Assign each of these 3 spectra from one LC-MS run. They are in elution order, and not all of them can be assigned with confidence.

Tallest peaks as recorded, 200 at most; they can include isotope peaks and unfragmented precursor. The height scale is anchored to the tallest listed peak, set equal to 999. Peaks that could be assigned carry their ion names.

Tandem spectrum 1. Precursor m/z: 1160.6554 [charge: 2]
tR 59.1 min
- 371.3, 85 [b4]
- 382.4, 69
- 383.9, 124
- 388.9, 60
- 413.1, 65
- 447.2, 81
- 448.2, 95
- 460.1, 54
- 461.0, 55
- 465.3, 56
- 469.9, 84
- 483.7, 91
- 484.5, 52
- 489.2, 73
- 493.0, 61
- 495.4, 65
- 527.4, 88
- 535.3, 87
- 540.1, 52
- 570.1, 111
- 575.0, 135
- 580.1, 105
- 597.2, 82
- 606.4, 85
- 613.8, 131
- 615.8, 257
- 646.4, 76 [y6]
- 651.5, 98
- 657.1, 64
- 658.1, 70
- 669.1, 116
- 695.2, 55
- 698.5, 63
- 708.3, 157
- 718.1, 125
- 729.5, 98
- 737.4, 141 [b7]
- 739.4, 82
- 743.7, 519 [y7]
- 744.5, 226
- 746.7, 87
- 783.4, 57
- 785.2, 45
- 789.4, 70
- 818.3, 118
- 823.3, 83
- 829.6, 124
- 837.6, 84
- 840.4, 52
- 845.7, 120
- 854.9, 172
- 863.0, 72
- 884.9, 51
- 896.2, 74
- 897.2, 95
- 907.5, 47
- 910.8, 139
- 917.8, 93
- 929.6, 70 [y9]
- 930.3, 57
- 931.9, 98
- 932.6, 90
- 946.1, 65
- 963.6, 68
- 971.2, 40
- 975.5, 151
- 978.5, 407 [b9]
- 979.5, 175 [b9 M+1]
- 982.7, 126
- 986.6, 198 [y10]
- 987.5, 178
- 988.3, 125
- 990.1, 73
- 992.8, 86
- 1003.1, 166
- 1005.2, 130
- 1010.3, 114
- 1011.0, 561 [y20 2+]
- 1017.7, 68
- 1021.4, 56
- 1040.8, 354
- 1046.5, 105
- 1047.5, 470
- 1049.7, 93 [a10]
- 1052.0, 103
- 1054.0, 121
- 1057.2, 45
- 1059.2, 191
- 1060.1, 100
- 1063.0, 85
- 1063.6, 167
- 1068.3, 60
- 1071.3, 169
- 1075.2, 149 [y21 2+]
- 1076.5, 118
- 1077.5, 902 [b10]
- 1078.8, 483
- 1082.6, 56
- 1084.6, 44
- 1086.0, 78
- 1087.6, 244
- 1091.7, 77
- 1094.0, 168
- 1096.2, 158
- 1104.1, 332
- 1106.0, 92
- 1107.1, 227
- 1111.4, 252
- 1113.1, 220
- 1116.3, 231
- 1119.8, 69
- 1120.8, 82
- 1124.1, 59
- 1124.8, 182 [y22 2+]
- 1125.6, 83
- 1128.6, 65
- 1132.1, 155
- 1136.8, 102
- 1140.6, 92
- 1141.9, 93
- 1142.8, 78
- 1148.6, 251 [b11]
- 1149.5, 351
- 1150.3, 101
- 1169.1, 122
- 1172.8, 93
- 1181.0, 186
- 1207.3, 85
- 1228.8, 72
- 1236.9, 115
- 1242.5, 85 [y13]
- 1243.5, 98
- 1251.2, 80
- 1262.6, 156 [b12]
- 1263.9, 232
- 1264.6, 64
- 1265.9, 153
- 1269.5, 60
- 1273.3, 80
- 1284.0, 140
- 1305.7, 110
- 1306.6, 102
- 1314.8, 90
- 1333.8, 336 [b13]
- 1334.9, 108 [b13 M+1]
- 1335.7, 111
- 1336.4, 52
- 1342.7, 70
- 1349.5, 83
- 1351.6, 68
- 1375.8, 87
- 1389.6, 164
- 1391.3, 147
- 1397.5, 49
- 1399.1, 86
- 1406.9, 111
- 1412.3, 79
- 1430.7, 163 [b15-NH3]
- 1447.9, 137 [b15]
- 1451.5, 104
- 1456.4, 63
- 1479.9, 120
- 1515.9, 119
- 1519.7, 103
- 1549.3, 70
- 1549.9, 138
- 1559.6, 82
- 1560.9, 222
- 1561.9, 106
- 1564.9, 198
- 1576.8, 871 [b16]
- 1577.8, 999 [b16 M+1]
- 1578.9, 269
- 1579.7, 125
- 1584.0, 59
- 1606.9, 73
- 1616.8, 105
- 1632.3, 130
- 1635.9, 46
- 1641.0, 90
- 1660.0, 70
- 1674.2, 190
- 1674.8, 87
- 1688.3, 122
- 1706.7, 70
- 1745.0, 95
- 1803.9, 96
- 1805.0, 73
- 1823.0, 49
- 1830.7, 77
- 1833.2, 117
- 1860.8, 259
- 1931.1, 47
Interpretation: AVEAPLRQIVANAGGEPSVVVDK with an M+1 precursor (prob. 0.65) or AVEAPLRQIVAN[+0.9840]AGGEPSVVVDK (prob. 0.30)
A deamidated peptide is hard to tell from a heavier isotope of the unmodified one.
Observed mass: 2319.296 Da (M+1 peak)

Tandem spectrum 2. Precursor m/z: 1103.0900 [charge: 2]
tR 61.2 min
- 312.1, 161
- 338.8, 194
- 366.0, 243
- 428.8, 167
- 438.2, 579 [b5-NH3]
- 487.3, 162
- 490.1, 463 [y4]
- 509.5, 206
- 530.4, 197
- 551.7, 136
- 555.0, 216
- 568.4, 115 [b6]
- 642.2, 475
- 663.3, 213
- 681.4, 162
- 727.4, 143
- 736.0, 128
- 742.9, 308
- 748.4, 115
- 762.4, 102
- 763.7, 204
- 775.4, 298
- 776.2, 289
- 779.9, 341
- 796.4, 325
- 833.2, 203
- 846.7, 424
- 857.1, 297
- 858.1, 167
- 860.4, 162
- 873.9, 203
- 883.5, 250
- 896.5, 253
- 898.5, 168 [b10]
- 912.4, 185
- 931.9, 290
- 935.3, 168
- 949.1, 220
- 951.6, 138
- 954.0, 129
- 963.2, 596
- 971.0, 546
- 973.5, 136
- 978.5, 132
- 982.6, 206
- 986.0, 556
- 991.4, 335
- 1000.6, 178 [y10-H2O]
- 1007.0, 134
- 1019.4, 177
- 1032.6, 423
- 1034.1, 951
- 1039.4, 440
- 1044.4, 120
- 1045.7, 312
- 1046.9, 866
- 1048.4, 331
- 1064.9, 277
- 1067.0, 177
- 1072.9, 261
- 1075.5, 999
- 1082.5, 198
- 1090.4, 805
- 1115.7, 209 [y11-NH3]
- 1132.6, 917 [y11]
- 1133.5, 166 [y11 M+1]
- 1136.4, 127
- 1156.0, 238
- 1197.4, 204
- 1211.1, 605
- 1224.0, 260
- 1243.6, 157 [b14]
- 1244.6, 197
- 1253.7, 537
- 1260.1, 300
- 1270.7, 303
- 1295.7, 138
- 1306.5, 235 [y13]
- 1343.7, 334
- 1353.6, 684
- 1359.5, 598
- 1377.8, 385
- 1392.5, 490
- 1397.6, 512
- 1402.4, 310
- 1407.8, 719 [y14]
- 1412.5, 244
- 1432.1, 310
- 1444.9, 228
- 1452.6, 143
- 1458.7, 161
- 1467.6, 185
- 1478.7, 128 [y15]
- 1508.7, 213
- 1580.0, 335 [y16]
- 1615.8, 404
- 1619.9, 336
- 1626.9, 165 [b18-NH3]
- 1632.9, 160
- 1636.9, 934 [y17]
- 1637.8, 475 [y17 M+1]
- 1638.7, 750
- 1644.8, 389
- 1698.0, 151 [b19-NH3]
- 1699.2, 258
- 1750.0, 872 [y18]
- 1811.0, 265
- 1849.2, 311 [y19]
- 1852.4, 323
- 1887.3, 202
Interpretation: QGAVVIGTATSSNGAESIAETLK with an M+1 precursor (prob. 0.90)
Observed mass: 2204.165 Da (M+1 peak)
Order taken from the database: Q1-V4, N13-G14, A15-A19, E20-K23

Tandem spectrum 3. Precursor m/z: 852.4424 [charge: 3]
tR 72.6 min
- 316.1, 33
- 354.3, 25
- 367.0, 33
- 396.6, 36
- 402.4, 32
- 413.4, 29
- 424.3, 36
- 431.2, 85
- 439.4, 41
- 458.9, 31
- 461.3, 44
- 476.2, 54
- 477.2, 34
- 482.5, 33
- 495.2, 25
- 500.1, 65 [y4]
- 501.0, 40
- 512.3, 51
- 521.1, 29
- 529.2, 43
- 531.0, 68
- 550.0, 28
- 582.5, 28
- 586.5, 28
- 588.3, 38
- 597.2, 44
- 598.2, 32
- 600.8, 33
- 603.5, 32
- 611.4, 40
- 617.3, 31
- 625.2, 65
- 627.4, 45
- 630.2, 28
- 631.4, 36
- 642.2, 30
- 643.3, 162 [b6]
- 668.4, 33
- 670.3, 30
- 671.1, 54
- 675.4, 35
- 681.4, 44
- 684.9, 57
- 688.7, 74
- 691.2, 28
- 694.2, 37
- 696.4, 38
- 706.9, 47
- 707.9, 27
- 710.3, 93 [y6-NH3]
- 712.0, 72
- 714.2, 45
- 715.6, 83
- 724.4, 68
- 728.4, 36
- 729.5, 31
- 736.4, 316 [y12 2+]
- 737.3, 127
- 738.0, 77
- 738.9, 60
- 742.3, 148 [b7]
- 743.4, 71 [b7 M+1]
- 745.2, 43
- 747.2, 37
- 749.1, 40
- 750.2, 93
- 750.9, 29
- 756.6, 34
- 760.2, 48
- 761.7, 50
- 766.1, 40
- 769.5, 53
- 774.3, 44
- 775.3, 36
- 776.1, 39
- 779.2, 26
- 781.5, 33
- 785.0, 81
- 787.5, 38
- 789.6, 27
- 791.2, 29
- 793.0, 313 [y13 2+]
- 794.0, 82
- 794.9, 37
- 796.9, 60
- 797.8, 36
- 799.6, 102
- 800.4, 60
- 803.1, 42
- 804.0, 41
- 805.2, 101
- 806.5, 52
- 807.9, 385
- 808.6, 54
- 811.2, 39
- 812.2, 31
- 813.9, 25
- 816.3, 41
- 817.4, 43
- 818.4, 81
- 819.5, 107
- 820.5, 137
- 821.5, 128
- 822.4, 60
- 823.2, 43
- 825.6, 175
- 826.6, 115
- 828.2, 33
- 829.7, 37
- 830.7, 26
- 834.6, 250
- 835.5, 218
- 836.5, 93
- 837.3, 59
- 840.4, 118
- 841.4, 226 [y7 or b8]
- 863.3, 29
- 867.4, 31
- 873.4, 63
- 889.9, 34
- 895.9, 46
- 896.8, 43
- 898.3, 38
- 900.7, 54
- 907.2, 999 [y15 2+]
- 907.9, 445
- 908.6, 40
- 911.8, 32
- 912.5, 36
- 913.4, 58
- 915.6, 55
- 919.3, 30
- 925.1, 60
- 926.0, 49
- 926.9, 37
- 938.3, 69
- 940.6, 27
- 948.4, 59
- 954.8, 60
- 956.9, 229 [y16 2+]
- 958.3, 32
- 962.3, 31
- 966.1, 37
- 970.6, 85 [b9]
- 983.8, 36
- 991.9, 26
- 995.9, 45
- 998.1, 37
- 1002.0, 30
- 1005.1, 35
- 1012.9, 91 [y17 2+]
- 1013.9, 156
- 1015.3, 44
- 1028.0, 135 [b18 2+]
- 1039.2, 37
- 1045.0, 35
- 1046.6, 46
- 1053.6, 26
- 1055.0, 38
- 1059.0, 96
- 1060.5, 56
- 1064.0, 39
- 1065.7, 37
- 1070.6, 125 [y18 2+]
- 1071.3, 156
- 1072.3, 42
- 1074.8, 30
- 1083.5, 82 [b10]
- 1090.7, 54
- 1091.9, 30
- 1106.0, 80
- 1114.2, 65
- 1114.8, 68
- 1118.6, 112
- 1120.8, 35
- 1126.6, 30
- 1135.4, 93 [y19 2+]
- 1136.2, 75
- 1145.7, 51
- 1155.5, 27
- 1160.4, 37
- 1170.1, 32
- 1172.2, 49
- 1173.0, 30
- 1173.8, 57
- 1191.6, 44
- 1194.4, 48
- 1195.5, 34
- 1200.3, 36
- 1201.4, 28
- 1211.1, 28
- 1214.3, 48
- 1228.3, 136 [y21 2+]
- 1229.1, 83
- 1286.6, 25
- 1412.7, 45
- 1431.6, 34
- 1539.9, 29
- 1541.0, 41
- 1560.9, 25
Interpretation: VGEEDLVVEIPRYTLNQVSEQH with an M+1 precursor (prob. 0.99)
Observed mass: 2554.305 Da (M+1 peak)
Order taken from the database: G2-E3, V8-E9, P11-V18, S19-H22

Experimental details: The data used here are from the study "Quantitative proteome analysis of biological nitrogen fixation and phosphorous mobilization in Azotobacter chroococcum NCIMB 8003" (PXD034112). Label-free quantitative proteomics of the free-living diazotroph Azotobacter chroococcum grown under nitrogen-fixing (diazotrophic) and/or phosphorus-mobilizing conditions. Cells were sampled at matched growth and consumption rates to compare proteome changes between conditions. The dataset was later reanalysed to test how statistical methods affect functional enrichment. Sample details: organism: Azotobacter chroococcum; strain: NCIMB 8003; material: cells. Peptides were generated by digestion with trypsin. Fragmentation was carried out by CID, with Orbitrap Fusion as the instrument. MS2 resolution: low (0.5 m/z tolerance).